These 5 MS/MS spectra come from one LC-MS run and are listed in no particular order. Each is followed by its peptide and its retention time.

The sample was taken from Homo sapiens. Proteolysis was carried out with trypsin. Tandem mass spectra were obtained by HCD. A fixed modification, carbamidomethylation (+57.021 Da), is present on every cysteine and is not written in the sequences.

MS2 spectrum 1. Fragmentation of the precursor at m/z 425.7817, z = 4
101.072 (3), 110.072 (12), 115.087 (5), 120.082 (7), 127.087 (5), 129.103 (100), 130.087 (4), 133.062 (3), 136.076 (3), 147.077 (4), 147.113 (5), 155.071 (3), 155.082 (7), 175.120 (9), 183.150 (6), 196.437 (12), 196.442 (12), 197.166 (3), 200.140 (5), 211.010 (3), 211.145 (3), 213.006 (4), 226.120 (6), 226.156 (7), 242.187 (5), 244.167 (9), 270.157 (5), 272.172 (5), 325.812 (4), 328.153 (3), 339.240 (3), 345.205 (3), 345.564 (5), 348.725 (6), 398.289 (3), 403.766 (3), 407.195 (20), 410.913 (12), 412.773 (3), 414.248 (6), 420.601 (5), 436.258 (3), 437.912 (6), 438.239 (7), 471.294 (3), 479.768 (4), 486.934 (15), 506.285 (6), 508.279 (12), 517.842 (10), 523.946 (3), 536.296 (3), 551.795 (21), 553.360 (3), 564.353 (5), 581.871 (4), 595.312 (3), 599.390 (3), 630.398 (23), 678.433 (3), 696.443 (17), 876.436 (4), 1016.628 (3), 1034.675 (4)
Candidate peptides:
1. AKLKPGAPLKPKLNPK: firm
Explained peaks: 147.113 [y1 +K], 244.167 [y2 +P], 471.294 [y4 +LN], 599.390 [y5 +K], 696.443 [y6 +P], 348.725 [y6²⁺], 412.773 [y7²⁺ +K], 1034.675 [y9 +PL], 517.842 [y9²⁺], 345.564 [y9³⁺], 553.360 [y10²⁺ +A], 581.871 [y11²⁺ +G], 630.398 [y12²⁺ +P], 420.601 [y12³⁺], 200.140 [b2 +AK], 129.103 [y1-H2O], 130.087 [y1-NH3], 226.156 [y2-H2O], 226.120 [PGA internal], 339.240 [LKP internal], 436.258 [PGAPL internal], 564.353 [PGAPLK internal]
Eluted at 19.5 min

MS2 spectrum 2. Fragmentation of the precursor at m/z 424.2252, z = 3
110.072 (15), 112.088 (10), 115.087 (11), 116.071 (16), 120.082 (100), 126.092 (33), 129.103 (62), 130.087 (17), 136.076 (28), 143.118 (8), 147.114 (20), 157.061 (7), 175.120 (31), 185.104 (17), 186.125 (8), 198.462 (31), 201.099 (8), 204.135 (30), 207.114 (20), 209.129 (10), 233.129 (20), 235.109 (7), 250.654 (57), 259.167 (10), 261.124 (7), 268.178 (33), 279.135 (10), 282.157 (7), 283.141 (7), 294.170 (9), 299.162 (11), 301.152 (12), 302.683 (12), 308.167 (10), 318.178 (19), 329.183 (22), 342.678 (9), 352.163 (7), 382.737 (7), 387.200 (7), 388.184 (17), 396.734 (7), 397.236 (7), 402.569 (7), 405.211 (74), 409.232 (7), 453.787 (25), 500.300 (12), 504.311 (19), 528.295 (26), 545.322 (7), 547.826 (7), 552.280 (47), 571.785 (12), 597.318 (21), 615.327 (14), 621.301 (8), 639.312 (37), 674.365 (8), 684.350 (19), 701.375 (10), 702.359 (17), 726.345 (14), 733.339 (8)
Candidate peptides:
1. KRPYSSFSNGK: firm
Explained peaks: 147.114 [y1 +K], 204.135 [y2 +G], 318.178 [y3 +N], 405.211 [y4 +S], 552.280 [y5 +F], 639.312 [y6 +S], 726.345 [y7 +S], 571.785 [y10²⁺ +RPY], 545.322 [b4], 129.103 [y1-H2O], 130.087 [y1-NH3], 186.125 [y2-H2O], 301.152 [y3-NH3], 387.200 [y4-H2O], 388.184 [y4-NH3], 621.301 [y6-H2O], 268.178 [b2-NH3], 528.295 [b4-NH3], 615.327 [b5-NH3], 308.167 [b5-NH3²⁺], 701.375 [b6-H2O], 702.359 [b6-NH3], 207.114 [SF-CO internal], 233.129 [PY-CO internal], 235.109 [SF internal], 261.124 [PY internal], 112.088 [immonium R-NH3], 120.082 [immonium F], 136.076 [immonium Y]
Eluted at 11.9 min

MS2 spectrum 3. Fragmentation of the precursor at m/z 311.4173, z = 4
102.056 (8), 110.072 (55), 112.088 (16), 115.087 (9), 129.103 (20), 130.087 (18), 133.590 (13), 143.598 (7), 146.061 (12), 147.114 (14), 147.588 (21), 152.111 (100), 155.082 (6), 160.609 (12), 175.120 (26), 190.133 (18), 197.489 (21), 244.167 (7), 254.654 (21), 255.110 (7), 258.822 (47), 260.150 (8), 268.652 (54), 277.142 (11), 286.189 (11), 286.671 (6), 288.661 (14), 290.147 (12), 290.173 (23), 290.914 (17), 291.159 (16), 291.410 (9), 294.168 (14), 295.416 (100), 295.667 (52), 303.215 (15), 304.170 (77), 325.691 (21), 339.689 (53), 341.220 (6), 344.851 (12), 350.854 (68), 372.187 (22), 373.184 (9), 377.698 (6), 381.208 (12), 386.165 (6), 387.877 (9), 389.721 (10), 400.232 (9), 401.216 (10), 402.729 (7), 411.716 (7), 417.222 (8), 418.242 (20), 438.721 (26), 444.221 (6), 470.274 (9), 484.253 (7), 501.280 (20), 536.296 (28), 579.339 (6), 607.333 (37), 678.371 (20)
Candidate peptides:
1. HRIEAAM[Oxidation]DRK: firm
Explained peaks: 147.114 [y1 +K], 303.215 [y2 +R], 152.111 [y2²⁺], 418.242 [y3 +D], 294.168 [b2 +HR], 147.588 [b2²⁺], 536.296 [b4 +IE], 268.652 [b4²⁺], 607.333 [b5 +A], 304.170 [b5²⁺], 678.371 [b6 +A], 339.689 [b6²⁺], 129.103 [y1-H2O], 130.087 [y1-NH3], 286.189 [y2-NH3], 143.598 [y2-NH3²⁺], 400.232 [y3-H2O], 401.216 [y3-NH3], 501.280 [y4-CH4SO], 277.142 [b2-NH3], 579.339 [a5], 295.416 [prec-CH4SO⁴⁺], 470.274 [RIEA internal], 102.056 [immonium E], 110.072 [immonium H], 112.088 [immonium R-NH3], 295.667 [prec-CH4SO⁴⁺ 13C]
Eluted at 4.9 min

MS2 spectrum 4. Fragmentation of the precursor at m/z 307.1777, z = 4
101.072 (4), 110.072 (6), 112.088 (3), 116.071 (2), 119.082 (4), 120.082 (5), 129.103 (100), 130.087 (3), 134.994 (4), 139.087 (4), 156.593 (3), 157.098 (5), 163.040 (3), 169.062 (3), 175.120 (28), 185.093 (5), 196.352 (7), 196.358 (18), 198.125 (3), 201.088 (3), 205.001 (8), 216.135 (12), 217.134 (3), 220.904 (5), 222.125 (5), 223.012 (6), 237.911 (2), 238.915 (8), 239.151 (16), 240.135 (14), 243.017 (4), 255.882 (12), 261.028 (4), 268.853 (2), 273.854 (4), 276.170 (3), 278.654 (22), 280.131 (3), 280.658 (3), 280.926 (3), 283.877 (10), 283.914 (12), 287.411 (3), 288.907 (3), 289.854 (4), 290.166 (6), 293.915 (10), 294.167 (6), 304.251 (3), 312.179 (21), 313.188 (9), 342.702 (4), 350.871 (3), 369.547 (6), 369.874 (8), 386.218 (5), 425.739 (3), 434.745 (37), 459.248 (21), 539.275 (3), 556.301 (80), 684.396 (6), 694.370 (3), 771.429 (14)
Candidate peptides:
1. TQKPSKPFHR: firm
Explained peaks: 175.120 [y1 +R], 312.179 [y2 +H], 156.593 [y2²⁺], 459.248 [y3 +F], 556.301 [y4 +P], 278.654 [y4²⁺], 684.396 [y5 +K], 342.702 [y5²⁺], 771.429 [y6 +S], 386.218 [y6²⁺], 434.745 [y7²⁺ +P], 290.166 [y7³⁺], 294.167 [y2-H2O], 539.275 [y4-NH3], 425.739 [y7-H2O²⁺], 157.098 [PS-CO internal], 185.093 [PS internal], 198.125 [SK-H2O internal], 216.135 [SK internal], 313.188 [KPS internal], 694.370 [PSKPFH internal], 101.072 [immonium Q], 110.072 [immonium H], 112.088 [immonium R-NH3], 120.082 [immonium F]
Eluted at 6.5 min

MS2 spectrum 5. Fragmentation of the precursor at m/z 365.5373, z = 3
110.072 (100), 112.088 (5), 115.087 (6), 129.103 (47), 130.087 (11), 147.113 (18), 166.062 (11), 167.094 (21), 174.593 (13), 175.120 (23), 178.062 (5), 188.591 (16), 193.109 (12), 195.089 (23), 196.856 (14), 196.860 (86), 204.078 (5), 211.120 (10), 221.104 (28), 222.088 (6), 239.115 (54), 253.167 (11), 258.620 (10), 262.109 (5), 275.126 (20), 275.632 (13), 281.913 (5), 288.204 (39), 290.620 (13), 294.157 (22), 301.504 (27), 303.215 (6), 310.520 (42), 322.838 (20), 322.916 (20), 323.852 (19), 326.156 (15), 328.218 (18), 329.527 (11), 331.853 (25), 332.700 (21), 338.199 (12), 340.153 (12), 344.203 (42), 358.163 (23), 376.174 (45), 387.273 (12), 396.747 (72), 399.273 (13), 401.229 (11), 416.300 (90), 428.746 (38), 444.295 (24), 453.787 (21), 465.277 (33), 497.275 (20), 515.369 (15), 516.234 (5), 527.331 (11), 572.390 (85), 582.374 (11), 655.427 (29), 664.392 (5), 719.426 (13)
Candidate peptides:
1. THHM[Oxidation]GVIRK: firm
Explained peaks: 147.113 [y1 +K], 303.215 [y2 +R], 416.300 [y3 +I], 515.369 [y4 +V], 572.390 [y5 +G], 719.426 [y6 +M[Oxidation]], 428.746 [y7²⁺ +H], 497.275 [y8²⁺ +H], 331.853 [y8³⁺], 239.115 [b2 +TH], 376.174 [b3 +H], 188.591 [b3²⁺], 262.109 [b4²⁺ +M[Oxidation]], 290.620 [b5²⁺ +G], 340.153 [b6²⁺ +V], 129.103 [y1-H2O], 130.087 [y1-NH3], 399.273 [y3-NH3], 655.427 [y6-CH4SO], 396.747 [y7-CH4SO²⁺], 465.277 [y8-CH4SO²⁺], 221.104 [b2-H2O], 358.163 [b3-H2O], 516.234 [b5-CH4SO], 211.120 [a2], 344.203 [prec-CH4SO³⁺], 275.126 [HH internal], 110.072 [immonium H], 112.088 [immonium R-NH3]
Eluted at 4.7 min